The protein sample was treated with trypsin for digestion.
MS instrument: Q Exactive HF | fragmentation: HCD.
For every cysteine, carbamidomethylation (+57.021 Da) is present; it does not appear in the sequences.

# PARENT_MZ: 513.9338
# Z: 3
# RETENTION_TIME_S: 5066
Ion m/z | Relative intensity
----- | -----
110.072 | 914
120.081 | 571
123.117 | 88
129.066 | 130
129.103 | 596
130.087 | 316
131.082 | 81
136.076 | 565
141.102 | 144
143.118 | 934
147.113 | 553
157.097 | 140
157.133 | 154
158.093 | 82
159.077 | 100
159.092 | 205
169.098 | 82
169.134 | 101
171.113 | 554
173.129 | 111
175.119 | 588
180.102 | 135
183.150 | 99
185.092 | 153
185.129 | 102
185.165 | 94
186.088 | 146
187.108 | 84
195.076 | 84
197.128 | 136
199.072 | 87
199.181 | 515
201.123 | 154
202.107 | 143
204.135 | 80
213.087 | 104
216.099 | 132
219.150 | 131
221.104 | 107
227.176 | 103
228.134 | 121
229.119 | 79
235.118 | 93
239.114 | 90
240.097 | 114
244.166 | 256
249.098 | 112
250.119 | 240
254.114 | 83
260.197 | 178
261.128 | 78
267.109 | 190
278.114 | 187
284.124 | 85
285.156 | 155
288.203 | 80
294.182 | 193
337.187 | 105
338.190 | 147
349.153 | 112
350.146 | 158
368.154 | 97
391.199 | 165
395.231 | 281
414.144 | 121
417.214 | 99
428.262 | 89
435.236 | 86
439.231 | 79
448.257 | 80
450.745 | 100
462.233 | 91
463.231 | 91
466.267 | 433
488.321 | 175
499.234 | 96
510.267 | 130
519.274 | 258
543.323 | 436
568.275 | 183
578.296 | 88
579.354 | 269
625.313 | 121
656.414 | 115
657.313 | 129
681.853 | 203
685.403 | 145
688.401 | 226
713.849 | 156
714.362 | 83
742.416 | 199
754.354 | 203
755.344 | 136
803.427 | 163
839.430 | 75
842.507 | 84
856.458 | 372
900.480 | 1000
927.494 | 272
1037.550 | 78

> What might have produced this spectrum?
ILM[+15.9949]EHPDAESLIR
Confidence: 0.99

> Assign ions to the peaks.
Imm-H at 110.072, y1-NH3 at 158.093, y1 at 175.119, a2 at 199.181, b2 at 227.176, int(PDA) at 284.124, y2 at 288.203, int(HPD) at 350.146, int(M[+15.9949]EH) at 414.144, y8++ at 450.745, y4 at 488.321, y9-H2O++ at 510.267, y9++ at 519.274, y11-CH4SO++ at 625.313, y11++ at 657.313, y12-CH4SO++ at 681.853, y6 at 688.401, y12++ at 713.849, y7 at 803.427, y8 at 900.480
Apparently also in the isolation window: VANYIATFK [z=2] - y1 at 147.113, b2 at 171.113, b3 at 285.156, y2 at 294.182, y3 at 395.231, y4 at 466.267, y5 at 579.354, y6 at 742.416, y7 at 856.458, y8 at 927.494